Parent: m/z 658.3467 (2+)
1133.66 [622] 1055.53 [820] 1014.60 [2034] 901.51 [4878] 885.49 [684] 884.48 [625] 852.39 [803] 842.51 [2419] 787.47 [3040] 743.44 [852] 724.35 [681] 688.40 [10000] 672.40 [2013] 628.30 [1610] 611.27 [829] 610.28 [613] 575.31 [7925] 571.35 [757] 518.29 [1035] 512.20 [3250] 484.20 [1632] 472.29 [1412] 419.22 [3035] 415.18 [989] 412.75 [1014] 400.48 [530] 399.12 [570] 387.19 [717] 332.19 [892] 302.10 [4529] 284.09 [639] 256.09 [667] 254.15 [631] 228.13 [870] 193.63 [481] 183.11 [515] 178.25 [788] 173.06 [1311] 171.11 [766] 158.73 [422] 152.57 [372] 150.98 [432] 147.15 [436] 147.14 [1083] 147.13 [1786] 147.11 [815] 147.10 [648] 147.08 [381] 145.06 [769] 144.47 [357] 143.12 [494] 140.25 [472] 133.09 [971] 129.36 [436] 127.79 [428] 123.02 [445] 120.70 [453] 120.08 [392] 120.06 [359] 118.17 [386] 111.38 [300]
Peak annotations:
ion	m/z
y1	147.11
y3	332.19
y4	419.22
y5	518.29
y6	575.31
y7	688.40
y8	787.47
y9	901.51
y10	1014.60
b2	173.06
b3	302.10
b4	415.18
b6	628.30
y9-NH3	884.48
b3-H2O	284.09
b5-NH3	512.20
b6-H2O	610.28
b6-NH3	611.27
b7-NH3	724.35
a2	145.06
a4	387.19
int. IG-CO	143.12
int. IG	171.11
int. LN	228.13
Likeliest peptide: N[Deamidated]GELNVIGVSNAK (very strong)
Mods: deamidation on N1
Chemical formula: C55H94N16O21
Error: +0.7 ppm
Intensity explained: 65%
Backbone bonds with an ion: 10 of 12

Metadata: The sample analysed here came from Streptococcus pneumoniae. Recorded for this sample: strain: CCUG 17113; material: intact cells (surface-shaved peptides); medium: Columbia agar with 5% horse blood; time: 18 h (stationary phase); extract: trypsin surface shaving; method: Orbitrap Fusion Lumos, DDA. Digestion was done with trypsin.